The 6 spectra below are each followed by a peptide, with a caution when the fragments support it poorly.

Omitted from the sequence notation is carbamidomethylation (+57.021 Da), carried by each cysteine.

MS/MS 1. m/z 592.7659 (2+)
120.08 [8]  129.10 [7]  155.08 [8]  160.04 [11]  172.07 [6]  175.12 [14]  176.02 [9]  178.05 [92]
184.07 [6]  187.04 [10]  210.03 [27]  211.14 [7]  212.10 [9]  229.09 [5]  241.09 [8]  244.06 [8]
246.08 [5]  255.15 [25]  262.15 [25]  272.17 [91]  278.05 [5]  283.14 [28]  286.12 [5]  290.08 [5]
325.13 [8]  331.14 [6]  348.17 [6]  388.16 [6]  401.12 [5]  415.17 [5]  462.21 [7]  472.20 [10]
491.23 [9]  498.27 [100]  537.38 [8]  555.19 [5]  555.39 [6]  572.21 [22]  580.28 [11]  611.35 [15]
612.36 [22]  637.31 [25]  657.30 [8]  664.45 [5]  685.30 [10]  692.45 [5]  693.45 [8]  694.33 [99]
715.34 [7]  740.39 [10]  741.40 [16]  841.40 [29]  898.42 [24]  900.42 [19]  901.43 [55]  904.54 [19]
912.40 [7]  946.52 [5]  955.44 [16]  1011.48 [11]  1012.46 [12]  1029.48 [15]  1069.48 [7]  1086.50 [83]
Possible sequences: {"GGGGGGGSTYGSGGR isolated at M+1": "fair, 70%"}
Neutral mass: 1183.517 Da (M+1 peak)
Labelled peaks:
120.08 [8] [?]  129.10 [7] [?]  155.08 [8] [?]  160.04 [11] [?]  172.07 [6] [b3]  175.12 [14] [y1]  176.02 [9] [?]  178.05 [92] [?]
184.07 [6] [?]  187.04 [10] [?]  210.03 [27] [?]  211.14 [7] [?]  212.10 [9] [?]  229.09 [5] [b4]  241.09 [8] [?]  244.06 [8] [?]
246.08 [5] [?]  255.15 [25] [?]  262.15 [25] [?]  272.17 [91] [?]  278.05 [5] [?]  283.14 [28] [?]  286.12 [5] [b5]  290.08 [5] [?]
325.13 [8] [b6-18]  331.14 [6] [?]  348.17 [6] [?]  388.16 [6] [?]  401.12 [5] [?]  415.17 [5] [?]  462.21 [7] [?]  472.20 [10] [?]
491.23 [9] [?]  498.27 [100] [?]  537.38 [8] [?]  555.19 [5] [?]  555.39 [6] [?]  572.21 [22] [?]  580.28 [11] [?]  611.35 [15] [?]
612.36 [22] [?]  637.31 [25] [?]  657.30 [8] [?]  664.45 [5] [?]  685.30 [10] [?]  692.45 [5] [?]  693.45 [8] [?]  694.33 [99] [?]
715.34 [7] [?]  740.39 [10] [?]  741.40 [16] [?]  841.40 [29] [y9]  898.42 [24] [y10]  900.42 [19] [?]  901.43 [55] [?]  904.54 [19] [?]
912.40 [7] [?]  946.52 [5] [?]  955.44 [16] [y11]  1011.48 [11] [?]  1012.46 [12] [y12]  1029.48 [15] [?]  1069.48 [7] [y13]  1086.50 [83] [?]

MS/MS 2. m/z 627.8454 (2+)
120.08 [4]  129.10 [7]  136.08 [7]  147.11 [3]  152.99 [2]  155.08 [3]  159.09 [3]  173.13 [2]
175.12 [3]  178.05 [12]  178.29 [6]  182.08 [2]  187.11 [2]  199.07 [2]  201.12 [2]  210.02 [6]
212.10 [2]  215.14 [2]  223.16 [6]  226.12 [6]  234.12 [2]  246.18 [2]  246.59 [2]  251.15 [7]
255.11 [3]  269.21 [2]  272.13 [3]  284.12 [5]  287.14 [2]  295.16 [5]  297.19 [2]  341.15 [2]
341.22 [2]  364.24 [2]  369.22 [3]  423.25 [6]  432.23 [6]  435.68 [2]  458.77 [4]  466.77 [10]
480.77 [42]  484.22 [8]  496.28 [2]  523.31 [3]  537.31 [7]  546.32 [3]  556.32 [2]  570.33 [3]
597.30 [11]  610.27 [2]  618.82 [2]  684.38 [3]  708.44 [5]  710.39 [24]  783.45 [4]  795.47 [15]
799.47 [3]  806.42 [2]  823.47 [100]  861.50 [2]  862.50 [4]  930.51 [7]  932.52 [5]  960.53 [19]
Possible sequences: {"DRPDLILHIY": "firm, 99%"}
Formula: C58H91N15O16
Protein: DNA dC->dU-editing enzyme APOBEC-3 (Apobec3, Q99J72)
Neutral mass: 1253.676 Da
Cleavage: one end was not made by the enzyme
Labelled peaks:
120.08 [4] [?]  129.10 [7] [?]  136.08 [7] [Imm-Y]  147.11 [3] [?]  152.99 [2] [?]  155.08 [3] [?]  159.09 [3] [?]  173.13 [2] [?]
175.12 [3] [?]  178.05 [12] [?]  178.29 [6] [?]  182.08 [2] [y1]  187.11 [2] [?]  199.07 [2] [?]  201.12 [2] [?]  210.02 [6] [?]
212.10 [2] [?]  215.14 [2] [?]  223.16 [6] [int(LH-28)]  226.12 [6] [?]  234.12 [2] [?]  246.18 [2] [?]  246.59 [2] [?]  251.15 [7] [int(LH)]
255.11 [3] [b2-17]  269.21 [2] [?]  272.13 [3] [b2]  284.12 [5] [?]  287.14 [2] [?]  295.16 [5] [y2]  297.19 [2] [?]  341.15 [2] [?]
341.22 [2] [?]  364.24 [2] [int(ILH)]  369.22 [3] [?]  423.25 [6] [?]  432.23 [6] [y3]  435.68 [2] [?]  458.77 [4] [?]  466.77 [10] [?]
480.77 [42] [b8^2]  484.22 [8] [b4]  496.28 [2] [?]  523.31 [3] [?]  537.31 [7] [b9^2]  546.32 [3] [?]  556.32 [2] [?]  570.33 [3] [y9^2]
597.30 [11] [b5]  610.27 [2] [?]  618.82 [2] [?]  684.38 [3] [?]  708.44 [5] [?]  710.39 [24] [b6]  783.45 [4] [?]  795.47 [15] [a7]
799.47 [3] [?]  806.42 [2] [?]  823.47 [100] [b7]  861.50 [2] [?]  862.50 [4] [?]  930.51 [7] [?]  932.52 [5] [?]  960.53 [19] [b8]

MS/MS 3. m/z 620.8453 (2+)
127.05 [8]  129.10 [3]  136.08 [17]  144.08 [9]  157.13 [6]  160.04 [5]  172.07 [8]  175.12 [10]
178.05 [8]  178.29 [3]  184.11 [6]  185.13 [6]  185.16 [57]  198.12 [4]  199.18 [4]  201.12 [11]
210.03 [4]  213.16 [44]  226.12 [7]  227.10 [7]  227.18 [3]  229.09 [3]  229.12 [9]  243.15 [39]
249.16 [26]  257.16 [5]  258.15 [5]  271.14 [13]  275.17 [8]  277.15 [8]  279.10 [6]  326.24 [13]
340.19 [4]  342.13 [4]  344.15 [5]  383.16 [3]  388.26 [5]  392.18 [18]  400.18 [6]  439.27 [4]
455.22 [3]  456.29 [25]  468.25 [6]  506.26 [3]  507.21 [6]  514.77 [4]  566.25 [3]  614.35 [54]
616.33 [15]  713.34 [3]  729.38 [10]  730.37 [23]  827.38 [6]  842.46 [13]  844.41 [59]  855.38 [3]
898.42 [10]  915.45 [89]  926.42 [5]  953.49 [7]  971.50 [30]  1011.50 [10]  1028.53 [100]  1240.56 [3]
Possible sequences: {"VILANNCPALR": "firm, 99%"}
Formula: C53H93N17O15S
Protein: Large ribosomal subunit protein eL30 (Rpl30, P62889)
Neutral mass: 1239.676 Da
Cleavage: one end was not made by the enzyme
Labelled peaks:
127.05 [8] [?]  129.10 [3] [?]  136.08 [17] [?]  144.08 [9] [?]  157.13 [6] [int(LA-28)]  160.04 [5] [?]  172.07 [8] [?]  175.12 [10] [y1]
178.05 [8] [?]  178.29 [3] [?]  184.11 [6] [?]  185.13 [6] [int(LA)]  185.16 [57] [a2]  198.12 [4] [?]  199.18 [4] [int(IL-28)]  201.12 [11] [?]
210.03 [4] [?]  213.16 [44] [b2]  226.12 [7] [?]  227.10 [7] [?]  227.18 [3] [int(IL)]  229.09 [3] [int(NN)]  229.12 [9] [?]  243.15 [39] [?]
249.16 [26] [?]  257.16 [5] [?]  258.15 [5] [?]  271.14 [13] [?]  275.17 [8] [?]  277.15 [8] [?]  279.10 [6] [?]  326.24 [13] [b3]
340.19 [4] [?]  342.13 [4] [?]  344.15 [5] [?]  383.16 [3] [?]  388.26 [5] [?]  392.18 [18] [?]  400.18 [6] [?]  439.27 [4] [y4-17]
455.22 [3] [?]  456.29 [25] [y4]  468.25 [6] [?]  506.26 [3] [y9-17^2]  507.21 [6] [?]  514.77 [4] [y9^2]  566.25 [3] [?]  614.35 [54] [?]
616.33 [15] [y5]  713.34 [3] [y6-17]  729.38 [10] [?]  730.37 [23] [y6]  827.38 [6] [y7-17]  842.46 [13] [?]  844.41 [59] [y7]  855.38 [3] [?]
898.42 [10] [y8-17]  915.45 [89] [y8]  926.42 [5] [?]  953.49 [7] [b9]  971.50 [30] [?]  1011.50 [10] [y9-17]  1028.53 [100] [y9]  1240.56 [3] [?]

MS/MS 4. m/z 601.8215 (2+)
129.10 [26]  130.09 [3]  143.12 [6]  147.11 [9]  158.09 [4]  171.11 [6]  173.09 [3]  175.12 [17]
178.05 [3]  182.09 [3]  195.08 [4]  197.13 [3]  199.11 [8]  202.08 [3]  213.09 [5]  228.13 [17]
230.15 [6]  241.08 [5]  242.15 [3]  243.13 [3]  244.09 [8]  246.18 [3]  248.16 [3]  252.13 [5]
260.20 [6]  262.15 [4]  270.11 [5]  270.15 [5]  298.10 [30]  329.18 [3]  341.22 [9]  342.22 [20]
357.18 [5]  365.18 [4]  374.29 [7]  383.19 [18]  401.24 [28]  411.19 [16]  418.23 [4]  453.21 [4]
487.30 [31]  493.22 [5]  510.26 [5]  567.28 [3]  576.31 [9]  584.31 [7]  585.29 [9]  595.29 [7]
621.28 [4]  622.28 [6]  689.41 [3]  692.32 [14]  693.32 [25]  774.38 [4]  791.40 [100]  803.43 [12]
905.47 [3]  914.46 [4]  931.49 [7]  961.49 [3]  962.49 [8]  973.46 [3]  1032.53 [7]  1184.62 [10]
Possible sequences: {"VATQDQNLSVK": "good, 85%"}
Formula: C50H87N15O19
Protein: rRNA-processing protein UTP23 homolog (Utp23, Q9CX11)
Neutral mass: 1201.628 Da
Cleavage: one end was not made by the enzyme
Labelled peaks:
129.10 [26] [y1-18]  130.09 [3] [y1-17]  143.12 [6] [a2]  147.11 [9] [y1]  158.09 [4] [?]  171.11 [6] [b2]  173.09 [3] [?]  175.12 [17] [?]
178.05 [3] [?]  182.09 [3] [?]  195.08 [4] [?]  197.13 [3] [?]  199.11 [8] [?]  202.08 [3] [?]  213.09 [5] [?]  228.13 [17] [?]
230.15 [6] [?]  241.08 [5] [?]  242.15 [3] [?]  243.13 [3] [?]  244.09 [8] [?]  246.18 [3] [y2]  248.16 [3] [?]  252.13 [5] [?]
260.20 [6] [?]  262.15 [4] [?]  270.11 [5] [?]  270.15 [5] [?]  298.10 [30] [?]  329.18 [3] [?]  341.22 [9] [?]  342.22 [20] [?]
357.18 [5] [?]  365.18 [4] [?]  374.29 [7] [?]  383.19 [18] [b4-17]  401.24 [28] [?]  411.19 [16] [?]  418.23 [4] [?]  453.21 [4] [?]
487.30 [31] [?]  493.22 [5] [?]  510.26 [5] [?]  567.28 [3] [?]  576.31 [9] [?]  584.31 [7] [?]  585.29 [9] [?]  595.29 [7] [?]
621.28 [4] [?]  622.28 [6] [?]  689.41 [3] [?]  692.32 [14] [?]  693.32 [25] [?]  774.38 [4] [?]  791.40 [100] [?]  803.43 [12] [y7]
905.47 [3] [?]  914.46 [4] [y8-17]  931.49 [7] [y8]  961.49 [3] [?]  962.49 [8] [?]  973.46 [3] [?]  1032.53 [7] [y9]  1184.62 [10] [?]

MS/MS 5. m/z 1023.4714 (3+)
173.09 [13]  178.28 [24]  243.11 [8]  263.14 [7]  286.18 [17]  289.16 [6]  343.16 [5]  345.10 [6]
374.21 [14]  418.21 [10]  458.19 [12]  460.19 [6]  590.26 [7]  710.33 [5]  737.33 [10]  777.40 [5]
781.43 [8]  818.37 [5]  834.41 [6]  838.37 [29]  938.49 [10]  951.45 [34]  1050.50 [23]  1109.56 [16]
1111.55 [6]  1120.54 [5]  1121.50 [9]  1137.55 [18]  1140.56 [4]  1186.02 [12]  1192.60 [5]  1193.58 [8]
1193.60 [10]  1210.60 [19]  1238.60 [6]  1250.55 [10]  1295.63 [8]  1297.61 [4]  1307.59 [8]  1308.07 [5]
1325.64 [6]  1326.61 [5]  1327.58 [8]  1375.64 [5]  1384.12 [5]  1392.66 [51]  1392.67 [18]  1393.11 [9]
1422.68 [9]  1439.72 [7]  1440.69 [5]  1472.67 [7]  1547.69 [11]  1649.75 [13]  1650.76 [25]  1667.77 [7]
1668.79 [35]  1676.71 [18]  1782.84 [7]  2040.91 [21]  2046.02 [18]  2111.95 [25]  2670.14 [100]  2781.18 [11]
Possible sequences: {"TALLGNEEEAPEAAEEPGTSVLTFGDENR, carrying a sodium ion in place of a proton (+21.982 Da) at an undetermined site": "good, 90%"}
Protein: Scm polycomb group protein like 2 (Scml2, B1AVB5)
Neutral mass: 3067.392 Da
Labelled peaks:
173.09 [13] [b2]  178.28 [24] [?]  243.11 [8] [?]  263.14 [7] [?]  286.18 [17] [b3]  289.16 [6] [y2]  343.16 [5] [int(PGTS)]  345.10 [6] [?]
374.21 [14] [?]  418.21 [10] [y3]  458.19 [12] [?]  460.19 [6] [?]  590.26 [7] [y5]  710.33 [5] [?]  737.33 [10] [y6]  777.40 [5] [?]
781.43 [8] [?]  818.37 [5] [?]  834.41 [6] [?]  838.37 [29] [y7]  938.49 [10] [?]  951.45 [34] [y8]  1050.50 [23] [?]  1109.56 [16] [?]
1111.55 [6] [?]  1120.54 [5] [y10-17]  1121.50 [9] [?]  1137.55 [18] [y10]  1140.56 [4] [?]  1186.02 [12] [?]  1192.60 [5] [?]  1193.58 [8] [?]
1193.60 [10] [?]  1210.60 [19] [?]  1238.60 [6] [y11]  1250.55 [10] [?]  1295.63 [8] [y12]  1297.61 [4] [?]  1307.59 [8] [?]  1308.07 [5] [?]
1325.64 [6] [?]  1326.61 [5] [?]  1327.58 [8] [?]  1375.64 [5] [y13-17]  1384.12 [5] [?]  1392.66 [51] [?]  1392.67 [18] [y13]  1393.11 [9] [?]
1422.68 [9] [?]  1439.72 [7] [?]  1440.69 [5] [?]  1472.67 [7] [?]  1547.69 [11] [b15]  1649.75 [13] [?]  1650.76 [25] [y15]  1667.77 [7] [?]
1668.79 [35] [?]  1676.71 [18] [b16]  1782.84 [7] [?]  2040.91 [21] [y19]  2046.02 [18] [?]  2111.95 [25] [y20]  2670.14 [100] [y25]  2781.18 [11] [?]

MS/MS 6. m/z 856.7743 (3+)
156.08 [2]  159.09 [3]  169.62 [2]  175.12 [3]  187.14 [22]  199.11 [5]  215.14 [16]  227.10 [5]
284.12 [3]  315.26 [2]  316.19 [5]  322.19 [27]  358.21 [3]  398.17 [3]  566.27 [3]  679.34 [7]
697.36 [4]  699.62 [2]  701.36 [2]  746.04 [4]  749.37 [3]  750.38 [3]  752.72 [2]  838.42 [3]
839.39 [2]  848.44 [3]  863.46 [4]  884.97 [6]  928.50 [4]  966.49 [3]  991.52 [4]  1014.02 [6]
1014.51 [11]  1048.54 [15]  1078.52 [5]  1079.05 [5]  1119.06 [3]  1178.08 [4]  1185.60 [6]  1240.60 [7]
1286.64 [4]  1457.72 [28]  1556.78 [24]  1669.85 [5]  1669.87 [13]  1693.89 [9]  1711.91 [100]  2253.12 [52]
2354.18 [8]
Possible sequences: {"TLTPEGNSVIVGNTHGQLAEIDFR": "firm, 99%"}
Formula: C111H178N32O38
Protein: WD repeat-containing protein 74 (Wdr74, Q8VCG3)
Neutral mass: 2567.301 Da
Cleavage: one end was not made by the enzyme
Labelled peaks:
156.08 [2] [?]  159.09 [3] [?]  169.62 [2] [?]  175.12 [3] [y1]  187.14 [22] [a2]  199.11 [5] [int(TP)]  215.14 [16] [b2]  227.10 [5] [int(PE)]
284.12 [3] [int(PEG)]  315.26 [2] [?]  316.19 [5] [b3]  322.19 [27] [y2]  358.21 [3] [?]  398.17 [3] [int(PEGN)]  566.27 [3] [?]  679.34 [7] [y5]
697.36 [4] [?]  699.62 [2] [?]  701.36 [2] [?]  746.04 [4] [?]  749.37 [3] [?]  750.38 [3] [y6]  752.72 [2] [?]  838.42 [3] [?]
839.39 [2] [?]  848.44 [3] [?]  863.46 [4] [y7]  884.97 [6] [y16^2]  928.50 [4] [?]  966.49 [3] [?]  991.52 [4] [y8]  1014.02 [6] [y19^2]
1014.51 [11] [?]  1048.54 [15] [y9]  1078.52 [5] [?]  1079.05 [5] [?]  1119.06 [3] [?]  1178.08 [4] [?]  1185.60 [6] [y10]  1240.60 [7] [?]
1286.64 [4] [y11]  1457.72 [28] [y13]  1556.78 [24] [y14]  1669.85 [5] [?]  1669.87 [13] [y15]  1693.89 [9] [?]  1711.91 [100] [?]  2253.12 [52] [y21]
2354.18 [8] [y22]

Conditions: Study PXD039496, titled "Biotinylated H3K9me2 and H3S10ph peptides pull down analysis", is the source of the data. Organism of origin: Mus musculus. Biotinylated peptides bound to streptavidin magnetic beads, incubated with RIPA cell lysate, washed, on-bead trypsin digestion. Proteolysis: trypsin. Acquisition was done on Orbitrap Fusion Lumos. Fragment peaks have been charge-reduced to 1+ wherever their charge could be determined.